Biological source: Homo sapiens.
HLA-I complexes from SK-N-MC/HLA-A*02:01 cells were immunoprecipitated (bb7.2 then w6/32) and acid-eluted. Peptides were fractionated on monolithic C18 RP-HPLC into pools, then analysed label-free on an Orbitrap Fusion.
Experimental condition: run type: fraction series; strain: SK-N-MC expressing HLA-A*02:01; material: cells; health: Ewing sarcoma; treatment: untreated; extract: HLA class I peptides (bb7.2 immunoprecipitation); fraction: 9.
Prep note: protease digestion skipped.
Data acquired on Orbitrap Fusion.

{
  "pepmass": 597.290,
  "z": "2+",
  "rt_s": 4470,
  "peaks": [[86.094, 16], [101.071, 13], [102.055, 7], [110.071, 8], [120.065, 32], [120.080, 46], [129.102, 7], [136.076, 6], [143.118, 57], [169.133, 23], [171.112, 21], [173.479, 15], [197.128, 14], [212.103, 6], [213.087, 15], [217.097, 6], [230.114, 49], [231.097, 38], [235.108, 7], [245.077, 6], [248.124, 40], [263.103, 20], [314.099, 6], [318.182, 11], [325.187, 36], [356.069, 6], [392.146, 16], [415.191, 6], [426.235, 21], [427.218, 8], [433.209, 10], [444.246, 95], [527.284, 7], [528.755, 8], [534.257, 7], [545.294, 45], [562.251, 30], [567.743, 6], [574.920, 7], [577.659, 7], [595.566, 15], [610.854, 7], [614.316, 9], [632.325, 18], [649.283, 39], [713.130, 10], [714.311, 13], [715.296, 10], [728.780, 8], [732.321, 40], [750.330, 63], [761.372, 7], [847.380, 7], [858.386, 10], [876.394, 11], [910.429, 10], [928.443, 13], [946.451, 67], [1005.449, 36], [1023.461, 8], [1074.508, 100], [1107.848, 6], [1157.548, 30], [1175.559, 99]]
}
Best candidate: GIFDESTPVQT
Assignment confidence: 0.99
Lower-ranked matches: nothing close
Modified residues: none | Protein match: Jupiter microtubule associated homolog 2 (JPT2, Q9H910) | Residues: 70-80 | Observed mass: 1192.565 Da | Order not fixed by the main ion series: G1-I2
Assigned peaks:
m/z 86.094: imm. L/I
m/z 101.071: imm. Q
m/z 102.055: y1-H2O
m/z 120.065: y1
m/z 120.080: imm. F
m/z 143.118: a2
m/z 169.133: internal-PV-CO
m/z 171.112: b2
m/z 197.128: internal-PV
m/z 230.114: y2-H2O
m/z 231.097: y2-NH3
m/z 235.108: internal-FD-CO
m/z 245.077: internal-DE
m/z 248.124: y2
m/z 263.103: internal-FD
m/z 318.182: b3
m/z 325.187: internal-PVQ
m/z 392.146: internal-FDE
m/z 426.235: y4-H2O
m/z 427.218: y4-NH3
m/z 433.209: b4
m/z 444.246: y4
m/z 527.284: y5-H2O
m/z 534.257: a5
m/z 545.294: y5
m/z 562.251: b5
m/z 614.316: y6-H2O
m/z 632.325: y6
m/z 649.283: b6
m/z 732.321: b7-H2O
m/z 750.330: b7
m/z 761.372: y7
m/z 847.380: b8
m/z 858.386: y8-H2O
m/z 876.394: y8
m/z 928.443: b9-H2O
m/z 946.451: b9
m/z 1005.449: y9-H2O
m/z 1023.461: y9
m/z 1074.508: b10